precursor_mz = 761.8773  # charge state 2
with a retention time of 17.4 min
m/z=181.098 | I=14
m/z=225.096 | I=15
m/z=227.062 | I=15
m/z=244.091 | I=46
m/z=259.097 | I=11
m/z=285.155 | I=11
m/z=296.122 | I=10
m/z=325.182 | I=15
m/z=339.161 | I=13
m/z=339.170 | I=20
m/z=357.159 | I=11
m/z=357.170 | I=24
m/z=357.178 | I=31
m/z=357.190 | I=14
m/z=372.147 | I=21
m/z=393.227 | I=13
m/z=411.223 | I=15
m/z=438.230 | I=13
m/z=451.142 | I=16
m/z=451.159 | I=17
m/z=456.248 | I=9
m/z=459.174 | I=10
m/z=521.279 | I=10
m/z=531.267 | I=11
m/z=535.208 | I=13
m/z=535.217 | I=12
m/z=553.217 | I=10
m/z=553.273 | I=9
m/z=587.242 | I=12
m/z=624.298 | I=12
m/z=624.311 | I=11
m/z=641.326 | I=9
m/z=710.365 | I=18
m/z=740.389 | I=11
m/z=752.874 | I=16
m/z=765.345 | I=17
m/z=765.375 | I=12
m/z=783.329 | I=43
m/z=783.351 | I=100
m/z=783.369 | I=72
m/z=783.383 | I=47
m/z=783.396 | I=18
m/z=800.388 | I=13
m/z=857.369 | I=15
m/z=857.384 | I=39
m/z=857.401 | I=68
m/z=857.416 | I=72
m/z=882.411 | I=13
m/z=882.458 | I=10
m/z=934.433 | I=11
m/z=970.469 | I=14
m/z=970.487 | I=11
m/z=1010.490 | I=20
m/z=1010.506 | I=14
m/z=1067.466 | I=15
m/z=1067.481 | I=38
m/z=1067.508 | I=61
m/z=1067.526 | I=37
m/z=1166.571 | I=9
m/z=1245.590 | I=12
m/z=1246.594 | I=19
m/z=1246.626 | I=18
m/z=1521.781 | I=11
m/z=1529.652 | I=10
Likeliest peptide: QDLVGGAVPVQSHSE [0.99]
Mods: none | Error: -1.5 ppm | Matched intensity: 30% | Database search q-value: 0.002 | Protein match: Tumor necrosis factor receptor superfamily member 19 (TNFRSF19, Q9NS68) | Position in protein: 353-367 | Taxon: Homo sapiens | Stretches of unproven order: Q1-D2, G6-A7, P9-V10, Q11-S12, H13-E15
Peak labels:
227.062: b2-NH3
244.091: b2
285.155: int(VGGA)
339.170: b3-H2O
357.178: b3
372.147: y3
438.230: b4-H2O
456.248: b4
587.242: y5
624.298: b7-NH3
641.326: b7
740.389: b8
752.874: p-H2O^2+
765.345: y7-H2O
783.369: y7
1010.490: y10
1067.508: y11
1166.571: y12

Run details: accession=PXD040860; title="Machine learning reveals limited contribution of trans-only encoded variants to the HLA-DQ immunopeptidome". The origin of the sample is Homo sapiens. Experimental condition: run type: fraction series; strain: IHW09043; material: HLA-homozygous B lymphoblastoid cells; medium: RPMI with 15% fetal bovine serum and sodium pyruvate; extract: HLA-DQ-bound peptides (SPVL3 antibody affinity eluate); fraction: RP-HPLC fraction 18. The peptides were analyzed without enzymatic digestion. Tandem mass spectra were obtained on TripleTOF 5600.